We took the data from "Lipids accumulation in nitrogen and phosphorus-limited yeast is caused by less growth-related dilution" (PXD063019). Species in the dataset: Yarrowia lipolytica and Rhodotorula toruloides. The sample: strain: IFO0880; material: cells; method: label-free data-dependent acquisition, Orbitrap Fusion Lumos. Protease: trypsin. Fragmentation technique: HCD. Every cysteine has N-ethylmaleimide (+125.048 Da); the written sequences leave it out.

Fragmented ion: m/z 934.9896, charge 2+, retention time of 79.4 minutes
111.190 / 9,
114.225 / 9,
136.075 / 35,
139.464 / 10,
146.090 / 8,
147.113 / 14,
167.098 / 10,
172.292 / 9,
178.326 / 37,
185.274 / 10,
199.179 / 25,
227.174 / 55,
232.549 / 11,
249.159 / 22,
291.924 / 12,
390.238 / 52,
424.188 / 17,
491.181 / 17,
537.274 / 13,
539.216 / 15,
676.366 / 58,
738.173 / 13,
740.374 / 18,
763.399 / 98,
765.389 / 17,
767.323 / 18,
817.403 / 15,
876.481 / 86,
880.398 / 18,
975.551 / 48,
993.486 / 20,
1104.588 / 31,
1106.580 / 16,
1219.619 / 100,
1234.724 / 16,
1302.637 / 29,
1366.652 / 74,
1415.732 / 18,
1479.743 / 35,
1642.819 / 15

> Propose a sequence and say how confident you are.
1. LLYLM(+15.99)DEVISPTMTVK, 99%

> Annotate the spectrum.
136.075: Imm-Y | 147.113: y1 | 199.179: a2 | 227.174: b2 | 390.238: b3 | 424.188: internal-YLM(+15.99) | 491.181: internal-M(+15.99)DEV | 537.274: internal-LYLM(+15.99) | 539.216: internal-YLM(+15.99)D | 676.366: y6 | 740.374: y13^2+ | 763.399: y7 | 765.389: b6 | 876.481: y8 | 975.551: y9 | 993.486: b8 | 1104.588: y10 | 1106.580: b9 | 1219.619: y11 | 1366.652: y12 | 1415.732: y13-64 | 1479.743: y13